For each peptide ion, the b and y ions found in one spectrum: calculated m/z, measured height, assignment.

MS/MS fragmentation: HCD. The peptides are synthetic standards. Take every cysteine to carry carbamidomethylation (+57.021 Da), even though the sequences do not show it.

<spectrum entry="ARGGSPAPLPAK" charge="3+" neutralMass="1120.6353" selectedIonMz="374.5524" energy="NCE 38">
<ions>
  <peak m_z="147.113" intensity="46" assignment="y_1"/>
  <peak m_z="218.150" intensity="24" assignment="y_2"/>
  <peak m_z="263.640" intensity="18" assignment="b_6++"/>
  <peak m_z="315.203" intensity="86" assignment="y_3"/>
  <peak m_z="428.287" intensity="10" assignment="y_4"/>
  <peak m_z="429.220" intensity="100" assignment="b_5"/>
  <peak m_z="525.340" intensity="12" assignment="y_5"/>
  <peak m_z="597.310" intensity="9" assignment="b_7"/>
</ions>
</spectrum>

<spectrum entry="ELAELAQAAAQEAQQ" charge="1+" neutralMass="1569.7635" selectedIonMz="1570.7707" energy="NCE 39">
<ions>
  <peak m_z="147.076" intensity="9" assignment="y_1"/>
  <peak m_z="243.134" intensity="36" assignment="b_2"/>
  <peak m_z="275.135" intensity="6" assignment="y_2"/>
  <peak m_z="314.171" intensity="100" assignment="b_3"/>
  <peak m_z="443.214" intensity="39" assignment="b_4"/>
  <peak m_z="556.298" intensity="16" assignment="b_5"/>
  <peak m_z="627.335" intensity="15" assignment="b_6"/>
  <peak m_z="755.393" intensity="6" assignment="b_7"/>
  <peak m_z="826.430" intensity="9" assignment="b_8"/>
</ions>
</spectrum>

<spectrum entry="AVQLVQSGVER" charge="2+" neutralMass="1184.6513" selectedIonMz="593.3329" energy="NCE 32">
<ions>
  <peak m_z="171.113" intensity="29" assignment="b_2"/>
  <peak m_z="175.119" intensity="10" assignment="y_1"/>
  <peak m_z="299.171" intensity="84" assignment="b_3"/>
  <peak m_z="304.162" intensity="7" assignment="y_2"/>
  <peak m_z="338.175" intensity="3" assignment="y_6++"/>
  <peak m_z="387.709" intensity="3" assignment="y_7++"/>
  <peak m_z="403.230" intensity="2" assignment="y_3"/>
  <peak m_z="412.255" intensity="33" assignment="b_4"/>
  <peak m_z="460.251" intensity="22" assignment="y_4"/>
  <peak m_z="508.280" intensity="5" assignment="y_9++"/>
  <peak m_z="511.324" intensity="8" assignment="b_5"/>
  <peak m_z="547.283" intensity="47" assignment="y_5"/>
  <peak m_z="675.342" intensity="96" assignment="y_6"/>
  <peak m_z="726.414" intensity="1" assignment="b_7"/>
  <peak m_z="774.410" intensity="100" assignment="y_7"/>
  <peak m_z="887.495" intensity="77" assignment="y_8"/>
  <peak m_z="1015.553" intensity="32" assignment="y_9"/>
</ions>
</spectrum>

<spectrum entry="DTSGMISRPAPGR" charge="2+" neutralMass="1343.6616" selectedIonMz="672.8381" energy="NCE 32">
<ions>
  <peak m_z="175.119" intensity="9" assignment="y_1"/>
  <peak m_z="217.082" intensity="4" assignment="b_2"/>
  <peak m_z="327.196" intensity="2" assignment="y_6++"/>
  <peak m_z="329.193" intensity="5" assignment="y_3"/>
  <peak m_z="361.135" intensity="4" assignment="b_4"/>
  <peak m_z="370.712" intensity="2" assignment="y_7++"/>
  <peak m_z="400.230" intensity="1" assignment="y_4"/>
  <peak m_z="427.254" intensity="1" assignment="y_8++"/>
  <peak m_z="492.176" intensity="5" assignment="b_5"/>
  <peak m_z="492.774" intensity="2" assignment="y_9++"/>
  <peak m_z="497.283" intensity="20" assignment="y_5"/>
  <peak m_z="521.285" intensity="2" assignment="y_10++"/>
  <peak m_z="564.801" intensity="5" assignment="y_11++"/>
  <peak m_z="605.260" intensity="2" assignment="b_6"/>
  <peak m_z="615.325" intensity="100" assignment="y_12++"/>
  <peak m_z="740.416" intensity="2" assignment="y_7"/>
  <peak m_z="848.393" intensity="8" assignment="b_8"/>
  <peak m_z="1016.483" intensity="6" assignment="b_10"/>
  <peak m_z="1170.557" intensity="6" assignment="b_12"/>
</ions>
</spectrum>

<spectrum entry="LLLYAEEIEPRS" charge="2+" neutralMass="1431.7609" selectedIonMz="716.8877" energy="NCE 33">
<ions>
  <peak m_z="106.050" intensity="1" assignment="y_1"/>
  <peak m_z="227.175" intensity="100" assignment="b_2"/>
  <peak m_z="262.151" intensity="1" assignment="y_2"/>
  <peak m_z="340.259" intensity="23" assignment="b_3"/>
  <peak m_z="359.204" intensity="56" assignment="y_3"/>
  <peak m_z="430.211" intensity="1" assignment="y_7++"/>
  <peak m_z="465.730" intensity="1" assignment="y_8++"/>
  <peak m_z="488.246" intensity="12" assignment="y_4"/>
  <peak m_z="503.323" intensity="1" assignment="b_4"/>
  <peak m_z="547.262" intensity="1" assignment="y_9++"/>
  <peak m_z="574.360" intensity="1" assignment="b_5"/>
  <peak m_z="601.330" intensity="15" assignment="y_5"/>
  <peak m_z="603.804" intensity="1" assignment="y_10++"/>
  <peak m_z="703.403" intensity="1" assignment="b_6"/>
  <peak m_z="730.373" intensity="16" assignment="y_6"/>
  <peak m_z="832.445" intensity="1" assignment="b_7"/>
  <peak m_z="859.416" intensity="24" assignment="y_7"/>
  <peak m_z="930.453" intensity="44" assignment="y_8"/>
  <peak m_z="945.529" intensity="1" assignment="b_8"/>
  <peak m_z="1093.516" intensity="39" assignment="y_9"/>
  <peak m_z="1206.600" intensity="22" assignment="y_10"/>
  <peak m_z="1319.684" intensity="2" assignment="y_11"/>
</ions>
</spectrum>

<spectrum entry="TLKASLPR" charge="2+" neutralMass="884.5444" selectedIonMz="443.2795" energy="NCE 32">
<ions>
  <peak m_z="175.119" intensity="10" assignment="y_1"/>
  <peak m_z="215.139" intensity="14" assignment="b_2"/>
  <peak m_z="272.166" intensity="7" assignment="y_5++"/>
  <peak m_z="272.172" intensity="7" assignment="y_2"/>
  <peak m_z="336.214" intensity="53" assignment="y_6++"/>
  <peak m_z="343.234" intensity="2" assignment="b_3"/>
  <peak m_z="385.256" intensity="4" assignment="y_3"/>
  <peak m_z="392.756" intensity="8" assignment="y_7++"/>
  <peak m_z="414.271" intensity="5" assignment="b_4"/>
  <peak m_z="472.288" intensity="40" assignment="y_4"/>
  <peak m_z="501.303" intensity="1" assignment="b_5"/>
  <peak m_z="543.325" intensity="100" assignment="y_5"/>
  <peak m_z="614.387" intensity="1" assignment="b_6"/>
  <peak m_z="671.420" intensity="75" assignment="y_6"/>
  <peak m_z="784.504" intensity="2" assignment="y_7"/>
</ions>
</spectrum>

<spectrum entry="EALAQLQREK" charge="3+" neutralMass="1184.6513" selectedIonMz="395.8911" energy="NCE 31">
<ions>
  <peak m_z="147.113" intensity="6" assignment="y_1"/>
  <peak m_z="201.087" intensity="2" assignment="b_2"/>
  <peak m_z="276.155" intensity="1" assignment="y_2"/>
  <peak m_z="280.661" intensity="2" assignment="y_4++"/>
  <peak m_z="337.203" intensity="15" assignment="y_5++"/>
  <peak m_z="401.233" intensity="21" assignment="y_6++"/>
  <peak m_z="432.257" intensity="8" assignment="y_3"/>
  <peak m_z="436.751" intensity="100" assignment="y_7++"/>
  <peak m_z="493.293" intensity="26" assignment="y_8++"/>
  <peak m_z="528.812" intensity="3" assignment="y_9++"/>
  <peak m_z="560.315" intensity="26" assignment="y_4"/>
  <peak m_z="673.399" intensity="51" assignment="y_5"/>
  <peak m_z="801.458" intensity="12" assignment="y_6"/>
  <peak m_z="872.495" intensity="9" assignment="y_7"/>
</ions>
</spectrum>

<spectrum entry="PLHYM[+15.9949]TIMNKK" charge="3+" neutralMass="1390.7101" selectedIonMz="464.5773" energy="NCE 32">
<ions>
  <peak m_z="147.113" intensity="31" assignment="y_1"/>
  <peak m_z="174.605" intensity="1" assignment="b_3++"/>
  <peak m_z="211.144" intensity="12" assignment="b_2"/>
  <peak m_z="256.137" intensity="12" assignment="b_4++"/>
  <peak m_z="260.649" intensity="4" assignment="y_4++"/>
  <peak m_z="275.208" intensity="25" assignment="y_2"/>
  <peak m_z="317.191" intensity="5" assignment="y_5++"/>
  <peak m_z="329.655" intensity="28" assignment="b_5++"/>
  <peak m_z="348.203" intensity="47" assignment="b_3"/>
  <peak m_z="367.715" intensity="2" assignment="y_6++"/>
  <peak m_z="380.178" intensity="16" assignment="b_6++"/>
  <peak m_z="389.251" intensity="27" assignment="y_3"/>
  <peak m_z="441.233" intensity="3" assignment="y_7++"/>
  <peak m_z="511.266" intensity="26" assignment="b_4"/>
  <peak m_z="520.291" intensity="100" assignment="y_4"/>
  <peak m_z="522.764" intensity="4" assignment="y_8++"/>
  <peak m_z="591.294" intensity="28" assignment="y_9++"/>
  <peak m_z="633.375" intensity="24" assignment="y_5"/>
  <peak m_z="647.836" intensity="11" assignment="y_10++"/>
  <peak m_z="658.302" intensity="15" assignment="b_5"/>
  <peak m_z="734.423" intensity="25" assignment="y_6"/>
  <peak m_z="759.349" intensity="21" assignment="b_6"/>
  <peak m_z="872.433" intensity="5" assignment="b_7"/>
  <peak m_z="881.458" intensity="6" assignment="y_7"/>
  <peak m_z="1003.474" intensity="2" assignment="b_8"/>
  <peak m_z="1044.522" intensity="7" assignment="y_8"/>
</ions>
</spectrum>

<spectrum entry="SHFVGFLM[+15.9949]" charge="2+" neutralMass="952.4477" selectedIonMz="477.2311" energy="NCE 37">
<ions>
  <peak m_z="166.053" intensity="100" assignment="y_1"/>
  <peak m_z="225.098" intensity="68" assignment="b_2"/>
  <peak m_z="279.137" intensity="16" assignment="y_2"/>
  <peak m_z="372.167" intensity="54" assignment="b_3"/>
  <peak m_z="471.235" intensity="8" assignment="b_4"/>
  <peak m_z="483.227" intensity="2" assignment="y_4"/>
  <peak m_z="528.257" intensity="23" assignment="b_5"/>
  <peak m_z="675.325" intensity="18" assignment="b_6"/>
  <peak m_z="788.409" intensity="2" assignment="b_7"/>
</ions>
</spectrum>

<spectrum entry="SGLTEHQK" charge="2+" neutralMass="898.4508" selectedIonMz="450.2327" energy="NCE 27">
<ions>
  <peak m_z="145.061" intensity="12" assignment="b_2"/>
  <peak m_z="147.113" intensity="9" assignment="y_1"/>
  <peak m_z="258.145" intensity="24" assignment="b_3"/>
  <peak m_z="275.171" intensity="13" assignment="y_2"/>
  <peak m_z="321.664" intensity="12" assignment="y_5++"/>
  <peak m_z="359.193" intensity="6" assignment="b_4"/>
  <peak m_z="378.206" intensity="37" assignment="y_6++"/>
  <peak m_z="406.717" intensity="31" assignment="y_7++"/>
  <peak m_z="412.230" intensity="19" assignment="y_3"/>
  <peak m_z="488.235" intensity="2" assignment="b_5"/>
  <peak m_z="541.273" intensity="21" assignment="y_4"/>
  <peak m_z="625.294" intensity="15" assignment="b_6"/>
  <peak m_z="642.321" intensity="100" assignment="y_5"/>
  <peak m_z="753.353" intensity="7" assignment="b_7"/>
  <peak m_z="755.405" intensity="17" assignment="y_6"/>
  <peak m_z="812.426" intensity="8" assignment="y_7"/>
</ions>
</spectrum>

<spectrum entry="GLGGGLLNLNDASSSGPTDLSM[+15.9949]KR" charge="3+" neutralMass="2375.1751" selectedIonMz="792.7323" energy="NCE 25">
<ions>
  <peak m_z="171.113" intensity="27" assignment="b_2"/>
  <peak m_z="175.119" intensity="4" assignment="y_1"/>
  <peak m_z="228.134" intensity="13" assignment="b_3"/>
  <peak m_z="285.156" intensity="19" assignment="b_4"/>
  <peak m_z="303.214" intensity="1" assignment="y_2"/>
  <peak m_z="325.686" intensity="3" assignment="y_5++"/>
  <peak m_z="342.177" intensity="15" assignment="b_5"/>
  <peak m_z="450.249" intensity="2" assignment="y_3"/>
  <peak m_z="455.261" intensity="31" assignment="b_6"/>
  <peak m_z="482.250" intensity="8" assignment="y_8++"/>
  <peak m_z="510.761" intensity="8" assignment="y_9++"/>
  <peak m_z="537.281" intensity="4" assignment="y_4"/>
  <peak m_z="554.277" intensity="6" assignment="y_10++"/>
  <peak m_z="568.345" intensity="15" assignment="b_7"/>
  <peak m_z="597.793" intensity="5" assignment="y_11++"/>
  <peak m_z="641.309" intensity="11" assignment="y_12++"/>
  <peak m_z="650.365" intensity="6" assignment="y_5"/>
  <peak m_z="676.827" intensity="13" assignment="y_13++"/>
  <peak m_z="682.388" intensity="4" assignment="b_8"/>
  <peak m_z="734.341" intensity="12" assignment="y_14++"/>
  <peak m_z="765.392" intensity="3" assignment="y_6"/>
  <peak m_z="791.362" intensity="52" assignment="y_15++"/>
  <peak m_z="795.472" intensity="4" assignment="b_9"/>
  <peak m_z="847.904" intensity="41" assignment="y_16++"/>
  <peak m_z="904.926" intensity="100" assignment="y_17++"/>
  <peak m_z="961.468" intensity="100" assignment="y_18++"/>
  <peak m_z="963.493" intensity="6" assignment="y_8"/>
  <peak m_z="1018.010" intensity="13" assignment="y_19++"/>
  <peak m_z="1020.514" intensity="6" assignment="y_9"/>
  <peak m_z="1024.542" intensity="2" assignment="b_11"/>
  <peak m_z="1046.521" intensity="15" assignment="y_20++"/>
  <peak m_z="1075.031" intensity="10" assignment="y_21++"/>
  <peak m_z="1103.542" intensity="53" assignment="y_22++"/>
  <peak m_z="1107.546" intensity="3" assignment="y_10"/>
  <peak m_z="1194.578" intensity="2" assignment="y_11"/>
  <peak m_z="1281.610" intensity="2" assignment="y_12"/>
  <peak m_z="1352.647" intensity="2" assignment="y_13"/>
</ions>
</spectrum>

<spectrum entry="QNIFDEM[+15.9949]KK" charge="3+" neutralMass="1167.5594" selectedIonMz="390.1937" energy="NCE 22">
<ions>
  <peak m_z="147.113" intensity="5" assignment="y_1"/>
  <peak m_z="211.625" intensity="7" assignment="y_3++"/>
  <peak m_z="243.109" intensity="3" assignment="b_2"/>
  <peak m_z="275.208" intensity="2" assignment="y_2"/>
  <peak m_z="276.147" intensity="14" assignment="y_4++"/>
  <peak m_z="333.660" intensity="56" assignment="y_5++"/>
  <peak m_z="356.193" intensity="3" assignment="b_3"/>
  <peak m_z="407.194" intensity="100" assignment="y_6++"/>
  <peak m_z="422.243" intensity="5" assignment="y_3"/>
  <peak m_z="463.736" intensity="35" assignment="y_7++"/>
  <peak m_z="511.734" intensity="4" assignment="b_8++"/>
  <peak m_z="520.758" intensity="13" assignment="y_8++"/>
  <peak m_z="551.286" intensity="9" assignment="y_4"/>
  <peak m_z="666.313" intensity="16" assignment="y_5"/>
  <peak m_z="813.381" intensity="11" assignment="y_6"/>
</ions>
</spectrum>

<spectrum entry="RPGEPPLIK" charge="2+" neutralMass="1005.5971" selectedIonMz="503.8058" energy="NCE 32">
<ions>
  <peak m_z="147.113" intensity="56" assignment="y_1"/>
  <peak m_z="254.161" intensity="2" assignment="b_2"/>
  <peak m_z="260.197" intensity="29" assignment="y_2"/>
  <peak m_z="269.143" intensity="20" assignment="b_5++"/>
  <peak m_z="311.183" intensity="1" assignment="b_3"/>
  <peak m_z="317.669" intensity="23" assignment="b_6++"/>
  <peak m_z="373.281" intensity="1" assignment="y_3"/>
  <peak m_z="374.211" intensity="7" assignment="b_7++"/>
  <peak m_z="425.755" intensity="2" assignment="y_8++"/>
  <peak m_z="430.753" intensity="3" assignment="b_8++"/>
  <peak m_z="440.225" intensity="31" assignment="b_4"/>
  <peak m_z="470.334" intensity="2" assignment="y_4"/>
  <peak m_z="537.278" intensity="24" assignment="b_5"/>
  <peak m_z="567.386" intensity="19" assignment="y_5"/>
  <peak m_z="634.331" intensity="1" assignment="b_6"/>
  <peak m_z="747.415" intensity="100" assignment="b_7"/>
  <peak m_z="753.451" intensity="2" assignment="y_7"/>
  <peak m_z="850.503" intensity="6" assignment="y_8"/>
  <peak m_z="860.499" intensity="43" assignment="b_8"/>
</ions>
</spectrum>

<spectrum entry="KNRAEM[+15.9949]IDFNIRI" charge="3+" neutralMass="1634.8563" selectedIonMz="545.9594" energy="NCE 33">
<ions>
  <peak m_z="132.102" intensity="13" assignment="y_1"/>
  <peak m_z="288.203" intensity="17" assignment="y_2"/>
  <peak m_z="300.167" intensity="9" assignment="b_5++"/>
  <peak m_z="331.703" intensity="3" assignment="y_5++"/>
  <peak m_z="373.684" intensity="28" assignment="b_6++"/>
  <peak m_z="389.216" intensity="5" assignment="y_6++"/>
  <peak m_z="399.246" intensity="4" assignment="b_3"/>
  <peak m_z="401.287" intensity="16" assignment="y_3"/>
  <peak m_z="430.226" intensity="10" assignment="b_7++"/>
  <peak m_z="470.283" intensity="2" assignment="b_4"/>
  <peak m_z="487.740" intensity="34" assignment="b_8++"/>
  <peak m_z="515.330" intensity="48" assignment="y_4"/>
  <peak m_z="519.276" intensity="22" assignment="y_8++"/>
  <peak m_z="561.274" intensity="4" assignment="b_9++"/>
  <peak m_z="599.326" intensity="15" assignment="b_5"/>
  <peak m_z="662.398" intensity="85" assignment="y_5"/>
  <peak m_z="697.366" intensity="6" assignment="y_11++"/>
  <peak m_z="746.361" intensity="14" assignment="b_6"/>
  <peak m_z="754.388" intensity="45" assignment="y_12++"/>
  <peak m_z="777.425" intensity="100" assignment="y_6"/>
  <peak m_z="859.445" intensity="2" assignment="b_7"/>
  <peak m_z="890.509" intensity="21" assignment="y_7"/>
  <peak m_z="974.472" intensity="4" assignment="b_8"/>
</ions>
</spectrum>